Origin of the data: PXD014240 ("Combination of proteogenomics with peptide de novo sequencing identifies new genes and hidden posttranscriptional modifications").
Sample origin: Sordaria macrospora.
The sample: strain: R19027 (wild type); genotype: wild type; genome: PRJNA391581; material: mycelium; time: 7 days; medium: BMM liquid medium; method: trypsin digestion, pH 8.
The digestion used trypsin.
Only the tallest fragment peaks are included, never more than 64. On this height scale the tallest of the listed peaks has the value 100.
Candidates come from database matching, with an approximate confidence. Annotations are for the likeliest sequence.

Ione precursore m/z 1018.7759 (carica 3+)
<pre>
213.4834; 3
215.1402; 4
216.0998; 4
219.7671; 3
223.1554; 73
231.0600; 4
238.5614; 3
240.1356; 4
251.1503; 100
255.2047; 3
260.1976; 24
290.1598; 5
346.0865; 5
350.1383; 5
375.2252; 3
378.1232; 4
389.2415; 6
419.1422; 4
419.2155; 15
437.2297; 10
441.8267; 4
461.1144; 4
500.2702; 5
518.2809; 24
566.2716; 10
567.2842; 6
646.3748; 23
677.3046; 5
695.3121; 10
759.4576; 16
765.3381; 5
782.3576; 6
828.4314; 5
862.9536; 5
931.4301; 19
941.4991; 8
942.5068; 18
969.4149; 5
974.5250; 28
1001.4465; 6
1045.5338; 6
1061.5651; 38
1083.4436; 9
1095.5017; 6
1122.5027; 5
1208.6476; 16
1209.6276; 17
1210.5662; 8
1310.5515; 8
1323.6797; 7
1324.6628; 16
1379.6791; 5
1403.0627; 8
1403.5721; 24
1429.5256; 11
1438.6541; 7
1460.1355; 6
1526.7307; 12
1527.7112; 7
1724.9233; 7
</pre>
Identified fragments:
m/z 260.1976: y2
m/z 389.2415: y3
m/z 518.2809: y4
m/z 646.3748: y5
m/z 759.4576: y6
m/z 1208.6476: y10
m/z 1323.6797: y11
m/z 251.1503: b2
m/z 437.2297: b3
m/z 566.2716: b4
m/z 695.3121: b5
m/z 1083.4436: b8
m/z 500.2702: y4-18
m/z 419.2155: b3-18
m/z 677.3046: b5-18
m/z 223.1554: a2
m/z 216.0998: internal SQ
m/z 231.0600: internal DD
m/z 346.0865: internal DDD
m/z 419.1422: internal DDTS
m/z 461.1144: internal DDDD
Best candidate: HLWEESWDDDDTSDDFSSQLKEELK (0.99)
Modified residues: none
Mass error: +0.3 ppm
Protein match: 26S proteasome complex subunit SEM1 (SMACR_03049, A0A8S8ZR06)
Protein positions: 59-83
Precursor neutral mass: 3053.306 Da